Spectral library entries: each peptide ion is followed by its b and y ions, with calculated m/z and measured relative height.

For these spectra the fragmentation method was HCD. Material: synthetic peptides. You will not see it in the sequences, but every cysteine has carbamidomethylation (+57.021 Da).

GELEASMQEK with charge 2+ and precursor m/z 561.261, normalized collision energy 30
'147.113' '14' <y1>
'187.071' '53' <b2>
'276.155' '3' <y2>
'300.155' '20' <b3>
'404.214' '8' <y3>
'429.198' '5' <b4>
'468.229' '9' <y8²⁺>
'535.254' '15' <y4>
'622.286' '40' <y5>
'693.324' '100' <y6>
'822.366' '79' <y7>
'935.450' '42' <y8>

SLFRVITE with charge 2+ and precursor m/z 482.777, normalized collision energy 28
'148.060' '33' <y1>
'201.123' '20' <b2>
'249.108' '51' <y2>
'302.184' '3' <b5²⁺>
'358.726' '1' <b6²⁺>
'409.250' '2' <b7²⁺>
'504.293' '10' <b4>
'603.361' '25' <b5>
'617.362' '16' <y5>
'716.445' '60' <b6>
'764.430' '100' <y6>
'817.493' '21' <b7>
'877.514' '1' <y7>

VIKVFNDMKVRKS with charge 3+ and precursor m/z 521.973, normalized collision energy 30
'106.050' '4' <y1>
'213.160' '12' <b2>
'309.208' '2' <y5²⁺>
'341.255' '2' <b3>
'374.729' '21' <y6²⁺>
'390.246' '2' <y3>
'440.323' '3' <b4>
'562.798' '20' <y9²⁺>
'612.332' '35' <y10²⁺>
'617.409' '6' <y5>
'676.379' '100' <y11²⁺>
'732.921' '11' <y12²⁺>
'748.450' '2' <y6>
'816.461' '5' <b7>
'863.477' '2' <y7>
'977.520' '2' <y8>
'1124.588' '3' <y9>

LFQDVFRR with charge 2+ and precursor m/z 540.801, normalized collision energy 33
'175.119' '100' <y1>
'261.160' '20' <b2>
'289.182' '45' <y4²⁺>
'389.218' '5' <b3>
'410.725' '21' <y6²⁺>
'484.259' '32' <y7²⁺>
'504.245' '11' <b4>
'577.357' '17' <y4>
'692.384' '14' <y5>
'820.442' '12' <y6>
'906.483' '12' <b7>
'967.511' '6' <y7>

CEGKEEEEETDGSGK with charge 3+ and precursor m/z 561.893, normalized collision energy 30
'147.113' '6' <y1>
'204.134' '17' <y2>
'282.635' '5' <y6²⁺>
'290.081' '29' <b2>
'348.188' '49' <y4>
'431.666' '18' <b7²⁺>
'463.215' '41' <y5>
'496.187' '9' <b8²⁺>
'560.709' '9' <b9²⁺>
'564.262' '69' <y6>
'693.305' '66' <y7>
'697.799' '100' <y13²⁺>
'733.282' '9' <b6>
'762.321' '18' <y14²⁺>
'822.348' '42' <y8>
'862.325' '15' <b7>
'991.367' '8' <b8>
'1080.433' '5' <y10>
'1209.475' '9' <y11>

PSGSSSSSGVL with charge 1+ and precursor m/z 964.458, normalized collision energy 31
'185.092' '19' <b2>
'242.114' '22' <b3>
'329.146' '53' <b4>
'416.178' '36' <b5>
'503.210' '27' <b6>
'590.242' '20' <b7>
'636.320' '8' <y7>
'677.274' '22' <b8>
'723.352' '8' <y8>
'734.295' '44' <b9>
'780.373' '12' <y9>
'833.364' '100' <b10>
'867.405' '8' <y10>

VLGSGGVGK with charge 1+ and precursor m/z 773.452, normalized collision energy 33
'147.113' '12' <y1>
'204.134' '49' <y2>
'213.160' '11' <b2>
'270.181' '7' <b3>
'303.203' '28' <y3>
'360.224' '34' <y4>
'417.246' '53' <y5>
'471.256' '28' <b6>
'504.278' '32' <y6>
'561.299' '100' <y7>
'570.325' '22' <b7>
'627.346' '5' <b8>
'674.383' '35' <y8>

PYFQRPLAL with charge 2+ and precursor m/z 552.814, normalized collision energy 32
'132.102' '4' <y1>
'203.139' '4' <y2>
'261.123' '25' <b2>
'346.679' '3' <b5²⁺>
'395.206' '2' <b6²⁺>
'408.192' '3' <b3>
'413.276' '5' <y4>
'451.748' '5' <b7²⁺>
'487.266' '5' <b8²⁺>
'569.377' '9' <y5>
'692.352' '5' <b5>
'697.436' '24' <y6>
'844.504' '100' <y7>
'902.488' '4' <b7>
'973.525' '4' <b8>
'1007.567' '60' <y8>

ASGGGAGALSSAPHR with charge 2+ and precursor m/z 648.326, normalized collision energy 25
'159.076' '5' <b2>
'175.119' '16' <y1>
'273.119' '4' <b4>
'312.178' '2' <y2>
'330.141' '13' <b5>
'401.178' '25' <b6>
'409.231' '68' <y3>
'448.241' '2' <y9²⁺>
'458.199' '11' <b7>
'480.268' '21' <y4>
'483.759' '7' <y10²⁺>
'512.270' '12' <y11²⁺>
'529.237' '24' <b8>
'540.781' '22' <y12²⁺>
'567.300' '37' <y5>
'569.292' '67' <y13²⁺>
'612.808' '26' <y14²⁺>
'642.321' '23' <b9>
'654.332' '100' <y6>
'729.353' '9' <b10>
'767.416' '78' <y7>
'816.385' '5' <b11>
'838.453' '29' <y8>
'887.422' '19' <b12>
'895.474' '94' <y9>
'966.512' '16' <y10>
'1023.533' '14' <y11>
'1080.554' '2' <y12>
'1121.533' '10' <b14>
'1137.576' '8' <y13>

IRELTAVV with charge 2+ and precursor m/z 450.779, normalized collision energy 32
'118.086' '32' <y1>
'217.155' '8' <y2>
'270.192' '1' <b2>
'342.706' '2' <b6²⁺>
'399.235' '2' <b3>
'512.319' '3' <b4>
'613.367' '13' <b5>
'684.404' '100' <b6>
'783.472' '29' <b7>